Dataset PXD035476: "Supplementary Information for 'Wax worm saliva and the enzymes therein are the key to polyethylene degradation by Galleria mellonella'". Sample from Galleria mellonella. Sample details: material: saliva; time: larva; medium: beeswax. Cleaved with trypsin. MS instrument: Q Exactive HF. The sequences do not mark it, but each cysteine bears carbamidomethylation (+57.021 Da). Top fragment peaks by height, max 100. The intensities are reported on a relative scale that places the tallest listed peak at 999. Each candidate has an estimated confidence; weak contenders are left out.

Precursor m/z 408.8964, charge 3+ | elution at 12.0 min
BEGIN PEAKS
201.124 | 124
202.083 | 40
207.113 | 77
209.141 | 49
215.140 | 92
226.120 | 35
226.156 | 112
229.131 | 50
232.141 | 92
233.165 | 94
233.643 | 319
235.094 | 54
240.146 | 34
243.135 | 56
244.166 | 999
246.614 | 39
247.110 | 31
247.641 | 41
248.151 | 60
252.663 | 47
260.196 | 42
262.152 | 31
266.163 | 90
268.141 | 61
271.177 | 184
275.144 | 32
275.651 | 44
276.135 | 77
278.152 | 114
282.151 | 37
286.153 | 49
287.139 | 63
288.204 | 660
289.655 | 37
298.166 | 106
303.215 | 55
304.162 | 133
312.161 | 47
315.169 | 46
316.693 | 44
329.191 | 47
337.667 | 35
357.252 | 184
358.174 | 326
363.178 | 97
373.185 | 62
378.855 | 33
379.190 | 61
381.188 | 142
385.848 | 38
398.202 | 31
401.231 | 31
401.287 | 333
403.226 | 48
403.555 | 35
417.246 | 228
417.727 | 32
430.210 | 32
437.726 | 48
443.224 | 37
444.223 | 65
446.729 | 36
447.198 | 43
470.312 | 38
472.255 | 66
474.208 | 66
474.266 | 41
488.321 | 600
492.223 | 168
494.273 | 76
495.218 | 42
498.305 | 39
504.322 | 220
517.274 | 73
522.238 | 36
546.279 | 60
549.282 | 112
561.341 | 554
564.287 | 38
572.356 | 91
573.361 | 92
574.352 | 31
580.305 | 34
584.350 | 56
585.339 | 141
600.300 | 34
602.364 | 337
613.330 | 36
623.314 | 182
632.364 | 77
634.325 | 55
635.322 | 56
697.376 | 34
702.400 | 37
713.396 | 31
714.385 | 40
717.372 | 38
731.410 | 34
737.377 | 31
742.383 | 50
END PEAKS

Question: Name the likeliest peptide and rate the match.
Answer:
  HKDLENSILR	confident

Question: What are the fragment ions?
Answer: 288.204 [y2 +LR], 401.287 [y3 +I], 488.321 [y4 +S], 602.364 [y5 +N], 731.410 [y6 +E], 266.163 [b2 +HK], 381.188 [b3 +D], 494.273 [b4 +L], 247.641 [b4^2], 623.314 [b5 +E], 312.161 [b5^2], 271.177 [y2-NH3], 470.312 [y4-H2O], 584.350 [y5-H2O], 585.339 [y5-NH3], 713.396 [y6-H2O], 714.385 [y6-NH3], 248.151 [b2-H2O], 363.178 [b3-H2O], 517.274 [b9-NH3^2], 403.226 [p-NH3^3], 315.169 [internal NSI]

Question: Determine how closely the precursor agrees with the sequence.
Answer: Against the calculated m/z of 408.8947, the error is +4.2 ppm.

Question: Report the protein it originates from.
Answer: Tetraspanin (LOC113517289, A0A6J1WR72), residues 109 to 118.